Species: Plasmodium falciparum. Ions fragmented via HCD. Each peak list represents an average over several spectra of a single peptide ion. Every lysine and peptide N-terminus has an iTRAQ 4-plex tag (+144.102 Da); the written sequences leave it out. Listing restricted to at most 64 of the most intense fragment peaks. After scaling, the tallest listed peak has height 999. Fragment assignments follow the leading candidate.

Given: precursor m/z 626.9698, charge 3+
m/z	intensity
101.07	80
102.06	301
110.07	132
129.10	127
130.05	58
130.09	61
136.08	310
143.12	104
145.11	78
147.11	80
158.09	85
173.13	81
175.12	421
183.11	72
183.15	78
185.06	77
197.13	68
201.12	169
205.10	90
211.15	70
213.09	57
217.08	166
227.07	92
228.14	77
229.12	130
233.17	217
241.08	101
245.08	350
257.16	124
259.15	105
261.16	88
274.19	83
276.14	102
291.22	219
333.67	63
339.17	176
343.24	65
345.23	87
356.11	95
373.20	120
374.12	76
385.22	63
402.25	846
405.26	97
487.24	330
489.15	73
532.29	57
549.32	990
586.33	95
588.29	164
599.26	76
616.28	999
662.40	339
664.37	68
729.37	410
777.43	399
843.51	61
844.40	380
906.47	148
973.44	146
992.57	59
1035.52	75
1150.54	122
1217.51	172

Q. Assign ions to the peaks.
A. 102.06 imm. E | 145.11 tag ion | 158.09 y1-NH3 | 175.12 y1 | 201.12 int(ID-CO) | 205.10 int(FG) | 217.08 int(DE-CO) | 227.07 int(DE-H2O) | 228.14 int(GAV) | 229.12 int(ID) | 233.17 int(LF-CO) | 245.08 int(DE) | 257.16 y2-NH3 | 259.15 b1 | 261.16 int(LF) | 274.19 y2 | 276.14 int(FGA) | 345.23 y3 | 356.11 int(DEE-H2O) | 373.20 b2 | 374.12 int(DEE) | 385.22 y4-NH3 | 402.25 y4 | 487.24 b3 | 489.15 int(DEED) | 532.29 y5-NH3 | 549.32 y5 | 588.29 a4 | 599.26 b4-NH3 | 616.28 b4 | 662.40 y6 | 729.37 b5 | 777.43 y7 | 844.40 b6 | 906.47 y8 | 973.44 b7 | 1035.52 y9 | 1150.54 y10 | 1217.51 b9

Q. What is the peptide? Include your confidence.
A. NNNEIDEEDLFGAVR (confidence 0.99)

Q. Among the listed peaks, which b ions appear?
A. b1, b2, b3, b4, b5, b6, b7 and b9.